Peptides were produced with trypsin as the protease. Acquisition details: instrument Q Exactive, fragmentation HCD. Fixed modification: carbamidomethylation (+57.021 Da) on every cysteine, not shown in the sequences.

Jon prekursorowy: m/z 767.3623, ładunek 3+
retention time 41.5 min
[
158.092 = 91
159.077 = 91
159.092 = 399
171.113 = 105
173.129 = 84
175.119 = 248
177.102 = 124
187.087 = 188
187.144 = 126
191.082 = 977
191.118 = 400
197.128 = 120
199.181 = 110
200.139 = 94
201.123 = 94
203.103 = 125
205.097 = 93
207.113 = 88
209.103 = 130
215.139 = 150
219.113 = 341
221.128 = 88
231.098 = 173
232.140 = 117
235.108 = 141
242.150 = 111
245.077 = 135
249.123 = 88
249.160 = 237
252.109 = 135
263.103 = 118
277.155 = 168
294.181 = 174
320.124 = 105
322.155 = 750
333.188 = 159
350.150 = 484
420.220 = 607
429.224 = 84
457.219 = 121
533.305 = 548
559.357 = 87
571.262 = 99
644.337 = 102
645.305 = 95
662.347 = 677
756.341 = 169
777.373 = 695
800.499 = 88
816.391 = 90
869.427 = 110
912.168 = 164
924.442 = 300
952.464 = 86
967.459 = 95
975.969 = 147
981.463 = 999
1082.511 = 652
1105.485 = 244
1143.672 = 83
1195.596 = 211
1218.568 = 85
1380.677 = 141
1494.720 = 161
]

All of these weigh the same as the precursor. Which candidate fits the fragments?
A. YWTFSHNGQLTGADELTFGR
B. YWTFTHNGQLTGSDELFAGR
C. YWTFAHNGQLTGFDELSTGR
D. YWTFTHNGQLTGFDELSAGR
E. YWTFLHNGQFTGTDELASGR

YWTFAHNGQLTGFDELSTGR, labeled C. Count of matched b and y ions: 4 for A, 4 for B, 18 for C, 5 for D and 5 for E.

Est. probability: 99%
Peak identities: y1 175.12; y2 232.14; y3 333.19; y4 420.22; y5 533.31; y6 662.35; y7 777.37; y8 924.44; y9 981.46; y10 1082.51; y11 1195.60; y13 1380.68; y14 1494.72; y15^2 816.39; y18^2 975.97; b2 350.15; b9 1105.49; b10 1218.57; y1-NH3 158.09; y6-H2O 644.34; y18-NH3^2 967.46; a2 322.16; int(TG) 159.08; int(LS-CO) 173.13; int(GF-CO) 177.10; int(LT-CO) 187.14; int(FA-CO) 191.12; int(LT-H2O) 197.13; int(LS) 201.12; int(GF) 205.10; int(AH) 209.10; int(LT) 215.14; int(FA) 219.11; int(TF-CO) 221.13; int(FD-CO) 235.11; int(QL) 242.15; int(DE) 245.08; int(TF) 249.12; int(HN) 252.11; int(FD) 263.10; int(GFD) 320.12; int(TFAH) 457.22; imm W 159.09